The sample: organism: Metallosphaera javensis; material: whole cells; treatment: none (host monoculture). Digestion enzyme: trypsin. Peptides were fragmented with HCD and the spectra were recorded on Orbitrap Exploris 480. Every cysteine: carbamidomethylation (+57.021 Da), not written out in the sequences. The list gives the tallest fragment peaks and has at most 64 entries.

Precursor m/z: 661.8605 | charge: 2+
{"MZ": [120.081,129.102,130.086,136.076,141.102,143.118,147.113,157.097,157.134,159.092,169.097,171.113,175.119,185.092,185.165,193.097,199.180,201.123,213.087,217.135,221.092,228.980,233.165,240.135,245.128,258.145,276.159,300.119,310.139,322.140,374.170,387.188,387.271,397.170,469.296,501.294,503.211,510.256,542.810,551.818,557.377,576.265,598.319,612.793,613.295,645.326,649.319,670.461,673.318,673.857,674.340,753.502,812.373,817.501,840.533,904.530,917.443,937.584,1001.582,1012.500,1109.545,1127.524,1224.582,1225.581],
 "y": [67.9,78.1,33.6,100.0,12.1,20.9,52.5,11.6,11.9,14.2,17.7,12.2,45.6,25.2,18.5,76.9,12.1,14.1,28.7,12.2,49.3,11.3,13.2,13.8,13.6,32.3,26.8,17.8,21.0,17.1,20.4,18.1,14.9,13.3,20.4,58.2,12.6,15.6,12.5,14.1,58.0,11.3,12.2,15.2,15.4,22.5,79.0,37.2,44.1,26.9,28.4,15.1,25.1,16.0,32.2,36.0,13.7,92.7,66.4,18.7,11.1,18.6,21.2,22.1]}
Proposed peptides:
#1 GYTPSM(ox)IGIVLR (confidence 99%)
Molecular formula: C59H99N15O17S
Calculated mass: 1321.7064 Da
Precursor error: +0.0 ppm
Share of listed intensity explained: 42%
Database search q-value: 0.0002
Precursor neutral mass: 1321.706 Da
Order taken from the database: G1-Y2, G8-I9, V10-L11
Peak labels: 136.076 = imm. Y; 175.119 = y1+; 193.097 = a2+; 221.092 = b2+; 322.140 = b3+; 387.271 = y3+; 469.296 = y9-CH4SO++; 501.294 = y9++; 542.810 = y10-H2O++; 551.818 = y10++; 557.377 = y5+; 670.461 = y6+; 753.502 = y7-CH4SO+; 817.501 = y7+; 840.533 = y8-CH4SO+; 904.530 = y8+; 937.584 = y9-CH4SO+; 1001.582 = y9+